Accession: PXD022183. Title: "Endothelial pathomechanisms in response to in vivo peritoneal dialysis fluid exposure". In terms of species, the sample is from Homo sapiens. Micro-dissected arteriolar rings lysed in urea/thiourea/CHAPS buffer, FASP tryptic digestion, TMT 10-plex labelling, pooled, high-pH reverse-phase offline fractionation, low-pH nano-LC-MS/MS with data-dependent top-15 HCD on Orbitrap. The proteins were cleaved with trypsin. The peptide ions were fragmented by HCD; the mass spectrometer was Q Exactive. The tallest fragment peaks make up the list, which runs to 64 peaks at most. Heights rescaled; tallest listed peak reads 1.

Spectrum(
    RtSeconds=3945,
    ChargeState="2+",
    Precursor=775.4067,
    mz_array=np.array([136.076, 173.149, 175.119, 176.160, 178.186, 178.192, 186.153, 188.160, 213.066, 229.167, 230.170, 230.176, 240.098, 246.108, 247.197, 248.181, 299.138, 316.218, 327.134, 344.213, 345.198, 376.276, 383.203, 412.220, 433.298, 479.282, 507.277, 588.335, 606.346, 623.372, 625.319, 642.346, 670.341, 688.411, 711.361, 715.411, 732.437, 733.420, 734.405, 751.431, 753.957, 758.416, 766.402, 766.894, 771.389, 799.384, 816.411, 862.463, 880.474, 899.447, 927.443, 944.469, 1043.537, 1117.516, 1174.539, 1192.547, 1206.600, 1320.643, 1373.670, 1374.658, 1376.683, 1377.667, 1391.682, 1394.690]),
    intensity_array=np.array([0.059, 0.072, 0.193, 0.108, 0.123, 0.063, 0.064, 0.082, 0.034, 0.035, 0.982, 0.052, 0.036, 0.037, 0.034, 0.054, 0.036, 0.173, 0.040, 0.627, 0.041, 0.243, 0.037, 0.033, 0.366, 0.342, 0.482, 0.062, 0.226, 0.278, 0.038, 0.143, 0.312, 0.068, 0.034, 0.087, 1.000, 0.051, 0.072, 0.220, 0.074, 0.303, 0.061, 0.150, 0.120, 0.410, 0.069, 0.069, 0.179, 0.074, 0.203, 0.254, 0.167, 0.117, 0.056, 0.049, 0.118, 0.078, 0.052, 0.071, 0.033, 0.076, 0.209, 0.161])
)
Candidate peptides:
1. (tmt)-NYYEQW(kyn)GK(tmt) (90%)
PTMs: a TMT 6/10/11-plex tag on the N-terminus, oxidation to kynurenine on W6 and a TMT 6/10/11-plex tag on K8
Precursor error: +0.7 ppm
Backbone bonds with an ion: 7 of 7
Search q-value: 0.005
Taxon: Homo sapiens
Order taken from the database: none
Peaks accounted for: 376.276 y1, 433.298 y2, 623.372 y3, 751.431 y4, 880.474 y5, 1043.537 y6, 1206.600 y7, 344.213 b1, 507.277 b2, 670.341 b3, 799.384 b4, 927.443 b5, 1117.516 b6, 1174.539 b7, 606.346 y3-NH3, 733.420 y4-H2O, 734.405 y4-NH3, 862.463 y5-H2O, 316.218 a1, 479.282 a2, 642.346 a3, 771.389 a4, 899.447 a5, 766.402 p-H2O²⁺, 766.894 p-NH3²⁺, 299.138 internal-YY-CO, 327.134 internal-YY, 136.076 imm(Y), 230.170 cleaved tag